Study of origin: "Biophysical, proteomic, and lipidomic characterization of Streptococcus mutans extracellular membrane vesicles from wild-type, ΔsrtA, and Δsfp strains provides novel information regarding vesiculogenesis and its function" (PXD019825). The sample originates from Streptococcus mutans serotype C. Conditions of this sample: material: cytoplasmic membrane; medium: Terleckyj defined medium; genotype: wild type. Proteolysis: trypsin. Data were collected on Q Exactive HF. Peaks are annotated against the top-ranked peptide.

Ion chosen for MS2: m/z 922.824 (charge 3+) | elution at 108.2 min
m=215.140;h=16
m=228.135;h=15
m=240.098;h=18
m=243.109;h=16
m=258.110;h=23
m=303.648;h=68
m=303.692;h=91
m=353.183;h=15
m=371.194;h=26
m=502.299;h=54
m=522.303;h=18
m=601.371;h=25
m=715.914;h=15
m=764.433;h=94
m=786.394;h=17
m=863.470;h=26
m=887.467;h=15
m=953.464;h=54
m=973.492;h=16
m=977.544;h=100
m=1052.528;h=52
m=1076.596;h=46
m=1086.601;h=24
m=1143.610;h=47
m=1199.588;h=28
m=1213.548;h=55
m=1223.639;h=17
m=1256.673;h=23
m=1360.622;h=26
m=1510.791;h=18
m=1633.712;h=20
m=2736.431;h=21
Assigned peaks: 502.30 -> y4, 601.37 -> y5, 764.43 -> y6, 977.54 -> y8, 1076.60 -> y9, 1223.64 -> y10, 973.49 -> b8, 1086.60 -> b9, 1143.61 -> b10
Shortlist:
1) VKFNLENQLGITADM(ox)VNVYVQNIK (highly likely)
Formula: C123H200N32O38S
Monoisotopic mass: 2765.4422 Da
Protein match: Asp23/Gls24 family envelope stress response protein (IGS65_006670, A0AAX1K0X0)
Protein positions: 93-116
Species: Streptococcus mutans
Precursor neutral mass: 2765.450 Da